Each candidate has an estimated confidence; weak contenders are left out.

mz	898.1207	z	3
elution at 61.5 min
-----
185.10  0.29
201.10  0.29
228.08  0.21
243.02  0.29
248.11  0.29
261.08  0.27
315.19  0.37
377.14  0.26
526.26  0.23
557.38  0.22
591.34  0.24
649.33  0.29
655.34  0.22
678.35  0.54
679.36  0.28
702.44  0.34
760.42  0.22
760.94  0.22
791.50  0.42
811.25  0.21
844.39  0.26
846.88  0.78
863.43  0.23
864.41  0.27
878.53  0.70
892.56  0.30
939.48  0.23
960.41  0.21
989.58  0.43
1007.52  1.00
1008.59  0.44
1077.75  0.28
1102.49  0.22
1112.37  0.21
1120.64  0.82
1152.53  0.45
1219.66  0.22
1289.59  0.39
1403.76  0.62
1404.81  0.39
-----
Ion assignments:
mz,ion
248.11,y2+
377.14,y3+
678.35,y6+
791.50,y7+
878.53,y8+
1007.52,y9+
1120.64,y10+
1219.66,y11+
1403.76,y13+
702.44,y13++
201.10,b2+
315.19,b3+
1289.59,b11+
1102.49,b20++
864.41,b8-H2O+
591.34,y5+ or b5+
679.36,y6+ iso1
1008.59,y9+ iso1
1404.81,y13+ iso1
Sequence: LSNLYGFSFMEPSVLESLSTLETK 99%
Mods: none; Matched intensity: 57%; Backbone bonds with an ion: 12 of 23; Measured neutral mass: 2691.340 Da; Stretches of unproven order: L1-S2, L4-E11, P12-S13, S19-T20, T23-K24

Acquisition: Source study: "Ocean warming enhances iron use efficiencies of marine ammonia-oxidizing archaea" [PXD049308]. Sample origin: Nitrosopumilus maritimus SCM1. Recorded for this sample: strain: SCM1; material: whole cells; medium: trace metal clean medium with 1 mM ammonia. Cleavage enzyme: trypsin. Data acquired on Orbitrap Fusion. Expect fragment mass errors of up to 0.5 m/z.